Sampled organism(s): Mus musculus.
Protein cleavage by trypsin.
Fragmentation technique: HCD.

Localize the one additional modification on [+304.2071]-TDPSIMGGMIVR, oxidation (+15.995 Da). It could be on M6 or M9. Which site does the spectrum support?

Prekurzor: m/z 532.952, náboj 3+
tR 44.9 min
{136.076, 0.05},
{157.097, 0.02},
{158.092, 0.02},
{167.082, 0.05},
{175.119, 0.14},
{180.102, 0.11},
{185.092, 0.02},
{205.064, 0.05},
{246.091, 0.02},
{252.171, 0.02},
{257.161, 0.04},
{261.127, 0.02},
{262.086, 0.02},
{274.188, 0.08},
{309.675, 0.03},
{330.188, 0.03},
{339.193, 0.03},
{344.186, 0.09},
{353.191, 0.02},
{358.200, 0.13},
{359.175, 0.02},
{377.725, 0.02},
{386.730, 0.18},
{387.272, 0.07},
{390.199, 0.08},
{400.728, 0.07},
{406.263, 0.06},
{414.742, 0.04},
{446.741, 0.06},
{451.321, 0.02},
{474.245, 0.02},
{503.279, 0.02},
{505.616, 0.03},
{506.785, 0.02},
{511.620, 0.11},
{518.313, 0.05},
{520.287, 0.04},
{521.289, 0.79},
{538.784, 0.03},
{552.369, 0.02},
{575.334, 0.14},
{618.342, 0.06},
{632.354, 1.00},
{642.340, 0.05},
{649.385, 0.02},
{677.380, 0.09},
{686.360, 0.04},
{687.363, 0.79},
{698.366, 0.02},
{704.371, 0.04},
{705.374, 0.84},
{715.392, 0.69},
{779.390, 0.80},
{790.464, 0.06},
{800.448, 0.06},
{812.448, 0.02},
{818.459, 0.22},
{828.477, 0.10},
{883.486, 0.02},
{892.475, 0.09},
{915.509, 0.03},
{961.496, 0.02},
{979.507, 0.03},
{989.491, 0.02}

The peptide is [+304.2071]-TDPSIM[+15.9949]GGMIVR; the site is M6. M6 fits y4 at 518.313, y5 at 575.334 and y6 at 632.354; the alternative, M9, fails to.

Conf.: 99%
Ions assigned: PS-CO internal (157.097) | y1-NH3 (158.092) | PS-H2O internal (167.082) | y1 (175.119) | PS internal (185.092) | M[+15.9949]G internal (205.064) | GGM internal (246.091) | y2-NH3 (257.161) | IM[+15.9949] internal (261.127) | M[+15.9949]GG internal (262.086) | y2 (274.188) | y7-CH4SO^2 (358.200) | GGMI internal (359.175) | y3 (387.272) | y7^2 (390.199) | b1 (406.263) | y8-CH4SO^2 (414.742) | y8^2 (446.741) | b2-H2O (503.279) | y10-CH4SO^2 (506.785) | prec-CH4SO^3 (511.620) | y4 (518.313) | b2 (521.289) | y10^2 (538.784) | y5 (575.334) | b3 (618.342) | y6 (632.354) | a4 (677.380) | b4-H2O (687.363) | b4 (705.374) | y7-CH4SO (715.392) | y7 (779.390) | a5 (790.464) | b5-H2O (800.448) | b5 (818.459) | y8-CH4SO (828.477) | y8 (892.475) | y9-CH4SO (915.509) | y9-H2O (961.496) | y9 (979.507)